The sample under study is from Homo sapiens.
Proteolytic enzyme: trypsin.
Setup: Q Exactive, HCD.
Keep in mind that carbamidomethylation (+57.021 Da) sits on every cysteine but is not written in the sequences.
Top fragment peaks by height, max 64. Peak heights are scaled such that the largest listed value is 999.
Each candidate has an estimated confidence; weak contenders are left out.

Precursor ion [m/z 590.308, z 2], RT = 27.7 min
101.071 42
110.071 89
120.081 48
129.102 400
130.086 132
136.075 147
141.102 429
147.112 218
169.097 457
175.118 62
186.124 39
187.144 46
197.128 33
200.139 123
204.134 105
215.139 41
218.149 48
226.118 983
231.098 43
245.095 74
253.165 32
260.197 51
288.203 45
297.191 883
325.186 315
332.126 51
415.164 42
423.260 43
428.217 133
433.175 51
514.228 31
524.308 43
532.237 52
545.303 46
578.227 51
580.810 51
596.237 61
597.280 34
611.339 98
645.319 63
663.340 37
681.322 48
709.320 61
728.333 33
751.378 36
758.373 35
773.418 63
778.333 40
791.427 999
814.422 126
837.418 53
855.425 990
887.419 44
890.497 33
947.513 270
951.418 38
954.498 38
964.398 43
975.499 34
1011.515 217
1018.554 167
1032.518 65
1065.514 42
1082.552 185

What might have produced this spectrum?
PAGVPM(+15.99)STYLK
Confidence in the match: 99%
Other possibilities: n/a

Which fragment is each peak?
129.10 [y1-H2O+] | 130.09 [y1-NH3+] | 136.08 [imm Y] | 141.10 [a2+] | 147.11 [y1+] | 169.10 [b2+] | 197.13 [int(VP)] | 226.12 [b3+] | 245.10 [int(PM(+15.99))] | 260.20 [y2+] | 297.19 [a4+] | 325.19 [b4+] | 332.13 [int(PM(+15.99)S)] | 423.26 [y3+] | 428.22 [y7++] | 433.18 [int(PM(+15.99)ST)] | 524.31 [y4+] | 596.24 [int(PM(+15.99)STY)] | 611.34 [y5+] | 709.32 [int(PM(+15.99)STYL)] | 758.37 [y6+] | 791.43 [y7-CH4SO+] | 837.42 [y7-H2O+] | 855.43 [y7+] | 890.50 [y8-CH4SO+] | 947.51 [y9-CH4SO+] | 954.50 [y8+] | 1011.52 [y9+] | 1018.55 [y10-CH4SO+] | 1082.55 [y10+]

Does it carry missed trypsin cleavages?
No.